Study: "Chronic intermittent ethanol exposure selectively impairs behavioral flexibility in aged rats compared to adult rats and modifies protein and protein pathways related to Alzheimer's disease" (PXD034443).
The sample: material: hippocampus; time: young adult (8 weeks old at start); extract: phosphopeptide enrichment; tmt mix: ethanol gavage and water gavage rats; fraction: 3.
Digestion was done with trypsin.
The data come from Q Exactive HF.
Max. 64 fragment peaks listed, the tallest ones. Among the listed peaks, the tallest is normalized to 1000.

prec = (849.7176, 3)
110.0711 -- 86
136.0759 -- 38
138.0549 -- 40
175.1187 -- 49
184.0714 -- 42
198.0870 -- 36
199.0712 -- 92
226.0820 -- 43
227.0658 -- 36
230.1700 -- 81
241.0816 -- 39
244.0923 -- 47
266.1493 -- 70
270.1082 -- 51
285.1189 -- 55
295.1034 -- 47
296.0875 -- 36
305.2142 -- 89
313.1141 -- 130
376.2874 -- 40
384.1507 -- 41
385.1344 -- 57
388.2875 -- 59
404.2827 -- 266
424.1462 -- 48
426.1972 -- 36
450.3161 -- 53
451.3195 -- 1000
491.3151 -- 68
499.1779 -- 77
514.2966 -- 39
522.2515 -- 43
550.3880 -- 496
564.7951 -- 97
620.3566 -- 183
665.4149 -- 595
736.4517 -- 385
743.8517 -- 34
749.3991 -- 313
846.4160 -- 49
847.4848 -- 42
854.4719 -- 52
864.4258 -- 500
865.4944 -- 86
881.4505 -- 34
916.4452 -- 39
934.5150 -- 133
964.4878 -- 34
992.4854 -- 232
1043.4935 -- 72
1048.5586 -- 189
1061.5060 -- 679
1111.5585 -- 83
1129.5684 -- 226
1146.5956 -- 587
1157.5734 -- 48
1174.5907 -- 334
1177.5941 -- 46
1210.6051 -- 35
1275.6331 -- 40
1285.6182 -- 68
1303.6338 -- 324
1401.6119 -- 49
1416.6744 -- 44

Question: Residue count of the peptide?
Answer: Residues: 16.

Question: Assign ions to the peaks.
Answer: 244.09 is internal DQ, 305.21 is whole tag, 376.29 is a1, 404.28 is b1, 451.32 is y1, 491.32 is b2, 550.39 is y2, 620.36 is b3, 665.41 is y3, 736.45 is y4, 749.40 is b4, 846.42 is b5-H2O, 847.48 is y5-H2O, 864.43 is b5, 865.49 is y5, 934.52 is y6-H3PO4, 964.49 is a6, 992.49 is b6, 1048.56 is y7-H3PO4, 1061.51 is b7-H3PO4, 1174.59 is b8-H3PO4, 1177.59 is y8-H3PO4, 1303.63 is b9-H3PO4, 1401.61 is b9

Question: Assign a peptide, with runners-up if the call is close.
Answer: (+304.21)-VSEEDQS(+79.97)LENS(+79.97)EADVK(+304.21)
Confidence: 99%

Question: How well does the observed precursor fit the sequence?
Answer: The deviation from the calculated m/z of 849.7181 is -0.5 ppm.